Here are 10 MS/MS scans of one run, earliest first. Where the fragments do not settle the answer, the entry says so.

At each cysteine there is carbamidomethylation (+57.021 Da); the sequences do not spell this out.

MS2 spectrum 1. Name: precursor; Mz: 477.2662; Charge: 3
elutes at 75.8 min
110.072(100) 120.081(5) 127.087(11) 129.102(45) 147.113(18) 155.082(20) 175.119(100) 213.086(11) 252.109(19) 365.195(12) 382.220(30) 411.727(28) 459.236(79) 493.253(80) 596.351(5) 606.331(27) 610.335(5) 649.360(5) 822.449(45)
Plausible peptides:
1. HNLQLPEGHALAK isolated at M+2 | very high, 99%
Modifications: none
Chemical formula: C63H102N20O18
Share of listed intensity explained: 59%
Cleavages seen: 6 of 12
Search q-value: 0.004
Source protein: PKHD-type hydroxylase PP_0862 (PP_0862, Q88PI8)
Ions assigned: 147.113 y1, 596.351 y6, 822.449 y8, 411.727 y8++, 252.109 b2, 365.195 b3, 493.253 b4, 606.331 b5, 129.102 y1-H2O, 110.072 immonium H

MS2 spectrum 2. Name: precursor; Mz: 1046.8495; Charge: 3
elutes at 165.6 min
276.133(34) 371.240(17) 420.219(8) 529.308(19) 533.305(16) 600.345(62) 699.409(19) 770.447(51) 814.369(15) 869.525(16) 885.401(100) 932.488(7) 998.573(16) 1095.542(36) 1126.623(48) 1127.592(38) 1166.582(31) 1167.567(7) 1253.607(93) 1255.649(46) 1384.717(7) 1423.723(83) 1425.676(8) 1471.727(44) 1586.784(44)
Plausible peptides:
1. MQFQHAAAPGLGSEQLSEEGAEVAVASAPVR isolated at M+1 | high, 90%
Modifications: none
Chemical formula: C134H213N39O46S
Share of listed intensity explained: 58%
Cleavages seen: 14 of 30
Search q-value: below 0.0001
Source protein: Protein translocase subunit SecA (secA, Q88N69)
Ions assigned: 371.240 y3, 529.308 y5, 600.345 y6, 699.409 y7, 770.447 y8, 869.525 y9, 998.573 y10, 1126.623 y12, 1255.649 y13, 1384.717 y14, 1471.727 y15, 814.369 b7, 885.401 b8, 1425.676 b14, 276.133 internal QF

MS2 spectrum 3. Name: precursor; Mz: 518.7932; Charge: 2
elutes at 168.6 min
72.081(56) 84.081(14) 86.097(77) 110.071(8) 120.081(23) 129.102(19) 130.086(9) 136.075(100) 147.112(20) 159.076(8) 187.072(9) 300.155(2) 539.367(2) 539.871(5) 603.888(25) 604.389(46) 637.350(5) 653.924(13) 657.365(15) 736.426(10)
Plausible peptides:
1. DAIVTFLEK isolated at M+1 | moderate, 75%
Ions assigned: 147.112 y1, 637.350 y5, 736.426 y6, 187.072 b2, 300.155 b3, 129.102 y1-H2O, 130.086 y1-NH3, 159.076 a2, 72.081 immonium V, 84.081 immonium K-NH3, 86.097 immonium L/I, 120.081 immonium F

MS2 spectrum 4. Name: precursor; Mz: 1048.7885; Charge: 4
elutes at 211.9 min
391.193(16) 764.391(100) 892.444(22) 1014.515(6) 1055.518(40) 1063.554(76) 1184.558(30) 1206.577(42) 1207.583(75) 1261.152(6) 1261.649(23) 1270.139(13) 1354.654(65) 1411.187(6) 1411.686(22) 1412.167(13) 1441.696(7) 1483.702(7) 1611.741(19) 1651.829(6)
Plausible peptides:
1. MIAPSQVEHGVLDGSLHVGVVPQTSPLSGLEYQPLYSER isolated at M+2 | high, 90%
Modifications: none
Chemical formula: C186H293N49O59S
Share of listed intensity explained: 69%
Cleavages seen: 10 of 38
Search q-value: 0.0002
Source protein: Transcriptional regulator, LysR family (PP_0595, Q88Q99)
Ions assigned: 391.193 y3, 764.391 y6, 892.444 y7, 1055.518 y8, 1184.558 y9, 1354.654 y11, 1441.696 y12, 1651.829 y14, 1014.515 y28+++, 1063.554 b21++, 1270.139 b25++, 1261.152 b25-H2O++, 1261.649 b25-NH3++

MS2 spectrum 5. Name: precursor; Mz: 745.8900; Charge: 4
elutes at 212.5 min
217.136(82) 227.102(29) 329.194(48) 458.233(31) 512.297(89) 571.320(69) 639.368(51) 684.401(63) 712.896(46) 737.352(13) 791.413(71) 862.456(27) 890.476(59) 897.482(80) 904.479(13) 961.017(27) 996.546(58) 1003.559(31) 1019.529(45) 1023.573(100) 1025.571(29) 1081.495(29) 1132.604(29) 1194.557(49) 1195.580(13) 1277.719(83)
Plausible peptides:
1. TIHAGEQFSVADNAIFPAIVTASSFTKR isolated at M+2 | low, 55%
2. TIHAGEQFSVADN(+0.98)AIFPAIVTASSFTKR isolated at M+1 | very low, 5%
The 1 Da shift has two readings: isotope or deamidation.
Ions assigned (top candidate): 897.482 y8, 996.546 y9, 1277.719 y12, 639.368 y12++, 712.896 y13++, 737.352 b7

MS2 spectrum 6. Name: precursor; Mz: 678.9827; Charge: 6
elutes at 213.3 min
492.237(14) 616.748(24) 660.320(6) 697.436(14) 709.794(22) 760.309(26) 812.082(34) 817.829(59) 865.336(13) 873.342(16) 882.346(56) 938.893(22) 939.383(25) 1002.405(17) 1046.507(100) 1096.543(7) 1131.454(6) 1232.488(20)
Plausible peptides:
1. KKSPYSMDANLLHISYEGGVLEDTWTEHEEDMWR isolated at M+2 | high, 85%
Modifications: none
Chemical formula: C179H264N46O59S2
Share of listed intensity explained: 82%
Cleavages seen: 11 of 33
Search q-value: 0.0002
Source protein: Argininosuccinate synthase (argG, P59604)
Ions assigned: 492.237 y3, 865.336 y6, 1002.405 y7, 1131.454 y8, 1232.488 y9, 616.748 y9++, 709.794 y10++, 760.309 y11++, 817.829 y12++, 882.346 y13++, 938.893 y14++, 1046.507 b19++, 873.342 y13-H2O++

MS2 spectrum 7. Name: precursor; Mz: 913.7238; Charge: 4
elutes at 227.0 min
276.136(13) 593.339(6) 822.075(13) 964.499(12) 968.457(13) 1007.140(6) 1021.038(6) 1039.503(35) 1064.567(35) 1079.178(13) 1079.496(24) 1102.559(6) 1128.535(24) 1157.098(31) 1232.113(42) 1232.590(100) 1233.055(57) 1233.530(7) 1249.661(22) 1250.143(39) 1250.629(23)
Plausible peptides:
1. SRNYQVGYALGQGQSLEEAVNRLGEVAEGVNTLK isolated at M+2 | very low, 30%
2. SRNYQVGYALGQGQSLEEAVNRLGEVAEGVNTIK isolated at M+2 | very low, 30%
Mass alone cannot separate the I and L versions.
Ions assigned (top candidate): 964.499 y18++, 1021.038 y19++, 1064.567 y20++, 1157.098 y22++, 1249.661 y24++, 968.457 b8, 1039.503 b9

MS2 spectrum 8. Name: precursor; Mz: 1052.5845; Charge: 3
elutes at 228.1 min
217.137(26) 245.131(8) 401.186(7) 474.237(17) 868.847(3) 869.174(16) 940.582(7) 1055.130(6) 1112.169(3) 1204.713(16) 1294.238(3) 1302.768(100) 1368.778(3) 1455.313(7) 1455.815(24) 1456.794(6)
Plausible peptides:
1. MLSSMPVGEITQPIRIPNGFIILKLEEK isolated at M+2 | low, 60%
Ions assigned: 940.582 y16++, 1055.130 y18++, 1204.713 y21++, 1302.768 y23++, 1455.313 y26++, 245.131 b2, 1294.238 y23-NH3++, 401.186 b4-H2O, 217.137 a2, 1455.815 y26++ isotope

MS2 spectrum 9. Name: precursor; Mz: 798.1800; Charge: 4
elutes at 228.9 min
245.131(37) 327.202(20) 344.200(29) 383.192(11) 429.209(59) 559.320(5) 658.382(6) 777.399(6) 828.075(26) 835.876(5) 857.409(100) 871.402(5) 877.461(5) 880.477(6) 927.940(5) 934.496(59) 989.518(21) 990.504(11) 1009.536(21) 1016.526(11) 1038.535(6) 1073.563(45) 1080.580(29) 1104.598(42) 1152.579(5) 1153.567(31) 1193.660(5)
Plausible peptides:
1. LMVIGQDDPKVFQLQSATLGLGDQVQFLK isolated at M+1 | low, 55%
Ions assigned: 877.461 y7, 934.496 y8, 1104.598 y10, 245.131 b2, 344.200 b3

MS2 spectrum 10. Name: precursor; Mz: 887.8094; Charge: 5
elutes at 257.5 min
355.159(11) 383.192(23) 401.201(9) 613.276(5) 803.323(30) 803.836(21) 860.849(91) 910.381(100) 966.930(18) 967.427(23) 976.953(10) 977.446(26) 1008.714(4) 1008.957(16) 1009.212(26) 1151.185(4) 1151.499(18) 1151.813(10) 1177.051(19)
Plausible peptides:
1. EGITPEQLIANVQAEHSSDFADFLVDFDNFHSTHSDENR isolated at M+3 | low, 55%
Ions assigned: 803.323 y13++, 860.849 y14++, 910.381 y15++, 966.930 y16++, 401.201 b4, 1177.051 b22++, 383.192 b4-H2O, 355.159 internal PEQ, 967.427 y16++ isotope

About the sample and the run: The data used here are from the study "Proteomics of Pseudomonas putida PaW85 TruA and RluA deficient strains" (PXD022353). Sample origin: Pseudomonas putida KT2440. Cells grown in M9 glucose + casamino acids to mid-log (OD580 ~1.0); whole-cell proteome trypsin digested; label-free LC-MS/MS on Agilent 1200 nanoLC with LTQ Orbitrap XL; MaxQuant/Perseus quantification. Sample conditions: strain: PaW85 (KT2440 isogenic); material: whole cells; genotype: truA deletion; medium: M9 glucose + casamino acids; time: mid-log phase. Proteolysis: trypsin. Data were collected on LTQ Orbitrap XL.